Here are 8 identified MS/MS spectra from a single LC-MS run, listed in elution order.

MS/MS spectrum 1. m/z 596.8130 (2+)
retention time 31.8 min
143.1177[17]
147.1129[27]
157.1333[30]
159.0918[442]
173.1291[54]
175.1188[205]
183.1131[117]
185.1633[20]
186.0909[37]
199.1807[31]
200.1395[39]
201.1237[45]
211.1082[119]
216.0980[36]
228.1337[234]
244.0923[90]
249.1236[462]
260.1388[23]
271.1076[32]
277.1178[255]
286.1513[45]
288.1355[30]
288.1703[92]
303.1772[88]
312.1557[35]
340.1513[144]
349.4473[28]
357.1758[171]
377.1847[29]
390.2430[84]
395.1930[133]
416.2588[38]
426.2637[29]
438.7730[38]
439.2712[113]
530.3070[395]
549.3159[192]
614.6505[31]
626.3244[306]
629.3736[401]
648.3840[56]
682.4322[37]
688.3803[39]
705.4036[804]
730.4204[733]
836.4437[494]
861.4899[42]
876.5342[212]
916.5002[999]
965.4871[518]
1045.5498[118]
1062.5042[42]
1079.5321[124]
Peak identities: 916.5002 is y7 | 730.4204 is y6 | 249.1236 is a2 | 159.0918 is immonium W | 629.3736 is y5 | 530.3070 is y4 | 277.1178 is b2 | 175.1188 is y1 | 1045.5498 is y8 | 183.1131 is TV-H2O internal | 303.1772 is y2 | 173.1291 is TV-CO internal | 286.1513 is y2-NH3 | 201.1237 is TV internal | 416.2588 is y3 | 288.1355 is WT internal | 260.1388 is WT-CO internal
Putative IDs:
1) FEWTVNIQR (prob. 99%)
Mass error: +6.5 ppm; Residues whose order the peaks leave open: none
Another precursor seems to contribute: LNEMGVNFLR (2+), giving 228.1337 is b2 | 357.1758 is b3 | 549.3159 is y4 | 648.3840 is y5 | 705.4036 is y6 | 836.4437 is y7 | 965.4871 is y8 | 1079.5321 is y9

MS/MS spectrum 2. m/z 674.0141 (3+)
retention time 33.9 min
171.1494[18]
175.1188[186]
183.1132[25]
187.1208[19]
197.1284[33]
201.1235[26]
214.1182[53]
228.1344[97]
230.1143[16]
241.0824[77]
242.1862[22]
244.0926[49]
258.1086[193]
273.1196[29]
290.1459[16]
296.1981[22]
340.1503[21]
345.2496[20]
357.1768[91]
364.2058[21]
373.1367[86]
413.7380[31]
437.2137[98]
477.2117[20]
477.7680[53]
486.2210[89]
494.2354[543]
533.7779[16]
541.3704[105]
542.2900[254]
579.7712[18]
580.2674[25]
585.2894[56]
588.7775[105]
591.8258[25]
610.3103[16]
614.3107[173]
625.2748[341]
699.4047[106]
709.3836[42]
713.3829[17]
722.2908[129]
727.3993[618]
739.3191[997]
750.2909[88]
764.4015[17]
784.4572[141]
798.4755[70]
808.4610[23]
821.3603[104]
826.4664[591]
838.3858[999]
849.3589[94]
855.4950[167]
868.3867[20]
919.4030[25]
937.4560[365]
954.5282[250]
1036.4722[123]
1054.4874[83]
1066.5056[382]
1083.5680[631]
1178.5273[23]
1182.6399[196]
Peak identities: 838.3858 is y7 | 739.3191 is y6 | 1083.5680 is b9 | 727.3993 is b6 | 826.4664 is b7 | 494.2354 is y4 | 1066.5056 is y9 | 937.4560 is y8 | 625.2748 is y5 | 542.2900 is b9 2+ | 954.5282 is b8 | 1182.6399 is b10 | 258.1086 is QE internal | 175.1188 is y1 | 614.3107 is b5 | 722.2908 is y6-NH3 | 699.4047 is a6 | 588.7775 is y10-H2O 2+ | 821.3603 is y7-NH3 | 437.2137 is y3 | 228.1344 is IN internal | 357.1768 is INE internal | 486.2210 is INEE internal | 373.1367 is NEE internal | 798.4755 is a7 | 214.1182 is VN internal | 477.7680 is b8 2+ | 244.0926 is NE internal | 709.3836 is b6-H2O | 413.7380 is b7 2+ | 273.1196 is y2-NH3 | 591.8258 is b10 2+ | 808.4610 is b7-H2O | 242.1862 is b2 | 364.2058 is b6 2+ | 477.2117 is y4-NH3 | 290.1459 is y2 | 230.1143 is QE-CO internal | 533.7779 is b9-NH3 2+
Putative IDs:
1) KINEEIVQEVVNMGFDR (prob. 99%)
Mass error: +5.4 ppm; Residues whose order the peaks leave open: K1-I2, N3-E5
Another precursor seems to contribute: EMLDHLESVLANEPVVVK (3+), giving 345.2496 is y3 | 541.3704 is y5 | 784.4572 is y7 | 855.4950 is y8 | 868.3867 is b7 | 1054.4874 is b9

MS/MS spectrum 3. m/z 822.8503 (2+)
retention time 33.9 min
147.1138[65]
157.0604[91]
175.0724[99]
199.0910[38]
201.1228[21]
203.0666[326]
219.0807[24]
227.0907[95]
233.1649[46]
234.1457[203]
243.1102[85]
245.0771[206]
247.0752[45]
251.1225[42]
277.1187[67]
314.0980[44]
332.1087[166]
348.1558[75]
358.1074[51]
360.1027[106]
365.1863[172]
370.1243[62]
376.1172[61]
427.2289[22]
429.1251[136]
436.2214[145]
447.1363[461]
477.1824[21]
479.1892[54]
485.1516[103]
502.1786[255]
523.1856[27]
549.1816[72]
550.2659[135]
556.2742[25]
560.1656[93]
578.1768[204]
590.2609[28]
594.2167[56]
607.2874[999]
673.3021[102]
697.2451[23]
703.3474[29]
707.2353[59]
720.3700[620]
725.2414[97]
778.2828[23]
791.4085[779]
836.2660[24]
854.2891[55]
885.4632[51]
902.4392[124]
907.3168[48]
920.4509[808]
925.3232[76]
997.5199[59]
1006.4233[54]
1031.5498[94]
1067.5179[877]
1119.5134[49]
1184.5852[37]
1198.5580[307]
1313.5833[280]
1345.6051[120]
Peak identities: 607.2874 is y6 | 1067.5179 is y10 | 920.4509 is y9 | 791.4085 is y8 | 720.3700 is y7 | 447.1363 is b4 | 203.0666 is b2 | 1198.5580 is y11 | 1313.5833 is y12 | 245.0771 is DE internal | 578.1768 is b5 | 234.1457 is y2 | 365.1863 is y3 | 332.1087 is b3 | 436.2214 is y4 | 429.1251 is b4-H2O | 550.2659 is y5 | 902.4392 is y9-H2O | 360.1027 is DED internal | 175.0724 is a2 | 725.2414 is b6 | 560.1656 is b5-H2O | 243.1102 is GNA internal | 925.3232 is b8 | 348.1558 is y3-NH3 | 277.1187 is FE internal | 147.1138 is y1 | 376.1172 is EDM internal | 707.2353 is b6-H2O | 854.2891 is b7 | 358.1074 is EDM-H2O internal | 907.3168 is b8-H2O | 247.0752 is DM internal | 314.0980 is b3-H2O | 703.3474 is y7-NH3 | 590.2609 is y6-NH3 | 523.1856 is EDMF internal | 219.0807 is MS internal | 697.2451 is a6
Putative IDs:
1) SDEDMFEAIGNAMSK (prob. 99%)
Mass error: +3.2 ppm; Taxon: Arabidopsis thaliana; Residues whose order the peaks leave open: S1-D2

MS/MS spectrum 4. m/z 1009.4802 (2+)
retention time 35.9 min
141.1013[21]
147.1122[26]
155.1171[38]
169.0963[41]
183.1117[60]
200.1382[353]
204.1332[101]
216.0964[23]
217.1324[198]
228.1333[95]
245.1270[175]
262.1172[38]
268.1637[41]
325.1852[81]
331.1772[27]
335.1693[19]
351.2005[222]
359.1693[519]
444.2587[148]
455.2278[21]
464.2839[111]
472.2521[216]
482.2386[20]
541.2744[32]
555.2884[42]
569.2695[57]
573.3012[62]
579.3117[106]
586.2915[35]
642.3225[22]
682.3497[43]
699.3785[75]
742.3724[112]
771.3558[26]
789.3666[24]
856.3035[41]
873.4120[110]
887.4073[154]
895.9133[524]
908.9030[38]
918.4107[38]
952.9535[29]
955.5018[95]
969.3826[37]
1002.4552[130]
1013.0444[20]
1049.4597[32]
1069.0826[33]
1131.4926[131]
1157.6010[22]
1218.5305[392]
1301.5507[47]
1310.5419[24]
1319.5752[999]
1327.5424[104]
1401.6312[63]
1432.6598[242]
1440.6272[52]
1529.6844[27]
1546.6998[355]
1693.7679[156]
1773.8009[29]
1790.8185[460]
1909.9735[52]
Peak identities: 1319.5752 is y11 | 895.9133 is y15 2+ | 359.1693 is PFN internal | 1790.8185 is y15 | 1218.5305 is y10 | 1546.6998 is y13 | 200.1382 is a2 | 1432.6598 is y12 | 351.2005 is y3 | 472.2521 is b4 | 217.1324 is PF-CO internal | 245.1270 is PF internal | 1693.7679 is y14 | 887.4073 is y15-NH3 2+ | 444.2587 is a4 | 1131.4926 is y9 | 1002.4552 is y8 | 742.3724 is y6 | 464.2839 is y4 | 873.4120 is y7 | 579.3117 is y5 | 204.1332 is y2 | 228.1333 is b2 | 325.1852 is b3 | 699.3785 is b6 | 573.3012 is PFNIT internal | 569.2695 is b5-NH3 | 682.3497 is b6-NH3 | 262.1172 is FN internal | 586.2915 is b5 | 1773.8009 is y15-NH3 | 1529.6844 is y13-NH3 | 147.1122 is y1 | 455.2278 is b4-NH3
Putative IDs:
1) NLPFNITSEEMYDIFGK (prob. 99%)
Mass error: -2.2 ppm; Taxon: Arabidopsis thaliana; Residues whose order the peaks leave open: N1-L2

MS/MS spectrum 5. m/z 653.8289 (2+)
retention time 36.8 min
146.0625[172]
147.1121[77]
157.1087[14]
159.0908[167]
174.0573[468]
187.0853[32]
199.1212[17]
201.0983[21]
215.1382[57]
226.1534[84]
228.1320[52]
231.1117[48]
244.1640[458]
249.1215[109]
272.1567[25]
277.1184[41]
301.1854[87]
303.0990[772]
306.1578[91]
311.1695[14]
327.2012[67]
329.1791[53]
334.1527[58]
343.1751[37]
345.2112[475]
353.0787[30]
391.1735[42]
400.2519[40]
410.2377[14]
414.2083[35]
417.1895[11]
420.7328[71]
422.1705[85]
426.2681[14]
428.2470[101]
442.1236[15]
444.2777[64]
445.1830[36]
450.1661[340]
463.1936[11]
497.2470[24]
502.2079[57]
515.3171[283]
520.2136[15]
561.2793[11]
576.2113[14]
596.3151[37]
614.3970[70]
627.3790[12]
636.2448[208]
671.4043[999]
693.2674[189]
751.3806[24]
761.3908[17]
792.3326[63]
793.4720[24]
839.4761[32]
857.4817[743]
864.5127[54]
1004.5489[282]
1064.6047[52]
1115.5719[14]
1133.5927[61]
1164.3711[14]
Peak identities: 671.4043 is y7 | 303.0990 is b2 | 857.4817 is y8 | 345.2112 is y3 | 174.0573 is b1 | 244.1640 is y2 | 450.1661 is b3 | 515.3171 is y5 | 1004.5489 is y9 | 636.2448 is b4 | 693.2674 is b5 | 146.0625 is a1 | 159.0908 is immonium W | 249.1215 is EF-CO internal | 306.1578 is FW-CO internal | 422.1705 is a3 | 226.1534 is y2-H2O | 147.1121 is y1 | 420.7328 is y8-NH3 2+ | 327.2012 is y3-H2O | 444.2777 is y4 | 792.3326 is b6 | 1133.5927 is y10 | 334.1527 is FW internal | 228.1320 is GVA internal | 391.1735 is FWG internal | 277.1184 is EF internal | 343.1751 is WGV internal | 445.1830 is EFW-H2O internal | 414.2083 is WGVA internal | 839.4761 is y8-H2O | 272.1567 is AVT internal | 520.2136 is EFWG internal | 426.2681 is y4-H2O | 1115.5719 is y10-H2O | 463.1936 is EFW internal
Putative IDs:
1) [Acetyl]-MEFWGVAVTPK (prob. 99%)
Mass error: +0.4 ppm; Residues whose order the peaks leave open: none

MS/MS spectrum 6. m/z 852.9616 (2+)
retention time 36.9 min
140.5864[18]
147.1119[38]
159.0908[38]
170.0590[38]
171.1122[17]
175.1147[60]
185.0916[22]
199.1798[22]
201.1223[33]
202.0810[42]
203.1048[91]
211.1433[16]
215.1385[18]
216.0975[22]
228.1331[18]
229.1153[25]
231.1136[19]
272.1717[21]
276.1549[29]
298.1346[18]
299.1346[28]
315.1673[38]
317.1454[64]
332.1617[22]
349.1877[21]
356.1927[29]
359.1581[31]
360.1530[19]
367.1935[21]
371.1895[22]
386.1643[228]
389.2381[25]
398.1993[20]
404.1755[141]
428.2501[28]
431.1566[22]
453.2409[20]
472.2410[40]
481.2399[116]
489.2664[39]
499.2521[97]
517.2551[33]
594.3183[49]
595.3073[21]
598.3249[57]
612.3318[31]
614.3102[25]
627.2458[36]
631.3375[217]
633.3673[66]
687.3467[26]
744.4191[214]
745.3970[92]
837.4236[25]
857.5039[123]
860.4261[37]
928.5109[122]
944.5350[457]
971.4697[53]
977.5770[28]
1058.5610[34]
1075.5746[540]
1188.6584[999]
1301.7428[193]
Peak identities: 1188.6584 is y10 | 1075.5746 is y9 | 944.5350 is y8 | 386.1643 is b4-H2O | 631.3375 is y5 | 744.4191 is y6 | 1301.7428 is y11 | 404.1755 is b4 | 857.5039 is y7 | 499.2521 is b5-H2O | 317.1454 is b3 | 202.0810 is NS internal | 489.2664 is a5 | 147.1119 is y1 | 315.1673 is NSI internal | 517.2551 is b5 | 201.1223 is SI internal | 612.3318 is b6-H2O | 276.1549 is y2 | 356.1927 is INQ internal | 299.1346 is b3-H2O | 428.2501 is NSIL internal | 614.3102 is y5-NH3 | 389.2381 is y3 | 332.1617 is LMS internal | 185.0916 is b2-H2O | 216.0975 is TN internal | 371.1895 is QLE internal | 228.1331 is IN internal
Putative IDs:
1) TTNSILMSLINQLEK (prob. 99%)
Mass error: -2.4 ppm; Residues whose order the peaks leave open: T1-N3, N11-Q12

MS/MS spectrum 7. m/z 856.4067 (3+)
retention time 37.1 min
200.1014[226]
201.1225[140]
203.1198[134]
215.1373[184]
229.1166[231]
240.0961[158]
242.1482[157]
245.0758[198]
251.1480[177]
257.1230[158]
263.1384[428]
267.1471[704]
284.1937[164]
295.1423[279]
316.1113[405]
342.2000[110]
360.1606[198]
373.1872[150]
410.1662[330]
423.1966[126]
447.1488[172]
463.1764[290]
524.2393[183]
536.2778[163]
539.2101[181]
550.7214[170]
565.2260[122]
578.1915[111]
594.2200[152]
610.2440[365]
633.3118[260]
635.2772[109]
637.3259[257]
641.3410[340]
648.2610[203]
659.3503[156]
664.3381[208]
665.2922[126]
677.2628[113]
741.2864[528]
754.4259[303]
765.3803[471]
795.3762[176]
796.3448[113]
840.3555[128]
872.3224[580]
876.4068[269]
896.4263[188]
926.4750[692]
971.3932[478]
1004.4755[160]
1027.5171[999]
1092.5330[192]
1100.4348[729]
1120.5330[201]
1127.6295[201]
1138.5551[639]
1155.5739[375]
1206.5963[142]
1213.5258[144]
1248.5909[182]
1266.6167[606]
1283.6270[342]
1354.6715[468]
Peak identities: 1027.5171 is y9 | 1100.4348 is b9 | 267.1471 is a2 | 926.4750 is y8 | 1138.5551 is y10-NH3 | 1266.6167 is y11-NH3 | 872.3224 is b7 | 741.2864 is b6 | 971.3932 is b8 | 1354.6715 is y12 | 263.1384 is y2 | 316.1113 is DEA internal | 1155.5739 is y10 | 610.2440 is b5 | 1283.6270 is y11 | 641.3410 is y5 | 410.1662 is b3 | 754.4259 is y6 | 463.1764 is FDEA internal | 295.1423 is b2 | 633.3118 is y11-H2O 2+ | 229.1166 is VE internal | 200.1014 is AQ internal | 245.0758 is DE internal | 539.2101 is b4 | 251.1480 is LH internal | 447.1488 is DEAM internal | 257.1230 is QQ internal | 242.1482 is LQ internal | 373.1872 is y3-H2O | 1213.5258 is b10 | 201.1225 is VE-CO internal | 423.1966 is GDLH internal | 342.2000 is VEL internal
Putative IDs:
1) FFDEAMMVELAQQTGDLHLQMI (prob. 99%)
Mass error: +3.0 ppm; Residues whose order the peaks leave open: G15-D16, H18-Q20, M21-I22

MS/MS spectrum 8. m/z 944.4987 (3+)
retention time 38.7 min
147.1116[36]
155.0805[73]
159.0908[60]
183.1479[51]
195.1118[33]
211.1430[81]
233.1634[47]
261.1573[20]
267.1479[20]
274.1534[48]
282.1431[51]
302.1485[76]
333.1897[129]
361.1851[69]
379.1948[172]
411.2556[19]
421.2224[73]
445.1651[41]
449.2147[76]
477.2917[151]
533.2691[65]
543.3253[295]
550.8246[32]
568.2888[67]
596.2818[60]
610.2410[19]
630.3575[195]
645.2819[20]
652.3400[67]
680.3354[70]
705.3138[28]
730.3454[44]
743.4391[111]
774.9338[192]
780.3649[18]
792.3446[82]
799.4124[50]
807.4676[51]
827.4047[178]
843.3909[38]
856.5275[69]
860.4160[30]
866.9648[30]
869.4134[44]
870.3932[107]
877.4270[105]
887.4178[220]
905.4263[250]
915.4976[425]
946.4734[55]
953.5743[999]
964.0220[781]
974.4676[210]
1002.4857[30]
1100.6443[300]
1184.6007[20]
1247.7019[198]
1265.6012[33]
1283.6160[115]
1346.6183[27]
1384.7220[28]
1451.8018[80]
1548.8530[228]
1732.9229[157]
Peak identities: 953.5743 is y8 | 964.0220 is y17 2+ | 915.4976 is y16 2+ | 1100.6443 is y9 | 543.3253 is y4 | 905.4263 is b9 | 1548.8530 is y13 | 887.4178 is b9-H2O | 1247.7019 is y10 | 630.3575 is y5 | 774.9338 is y13 2+ | 379.1948 is PPPS internal | 1732.9229 is y15 | 477.2917 is y8 2+ | 333.1897 is y2 | 1283.6160 is b13 | 743.4391 is y6 | 792.3446 is b8 | 211.1430 is LP internal | 1451.8018 is y12 | 449.2147 is PGFF internal | 302.1485 is PGF internal | 155.0805 is PG internal | 856.5275 is y7 | 533.2691 is PPPSPG internal | 159.0908 is immonium W | 596.2818 is PGFFF internal | 282.1431 is PPS internal | 183.1479 is LP-CO internal | 233.1634 is a2 | 147.1116 is y1 | 1265.6012 is b13-H2O | 195.1118 is PP internal | 550.8246 is y9 2+ | 1002.4857 is b10 | 866.9648 is y15 2+ | 705.3138 is b7 | 261.1573 is b2 | 411.2556 is PLLS internal
Putative IDs:
1) FLGGSNESLPPPSPGFFFPLLSPLWK (prob. 99%)
Mass error: +0.3 ppm; Residues whose order the peaks leave open: F1-L2, G3-E7, P12-S13, G15-F16, P23-L24

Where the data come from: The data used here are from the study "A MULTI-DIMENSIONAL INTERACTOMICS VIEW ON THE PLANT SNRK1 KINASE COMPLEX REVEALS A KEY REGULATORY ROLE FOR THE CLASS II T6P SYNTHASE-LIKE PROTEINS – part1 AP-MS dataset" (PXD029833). Species sampled: Arabidopsis thaliana. Proteins were cut into peptides with trypsin.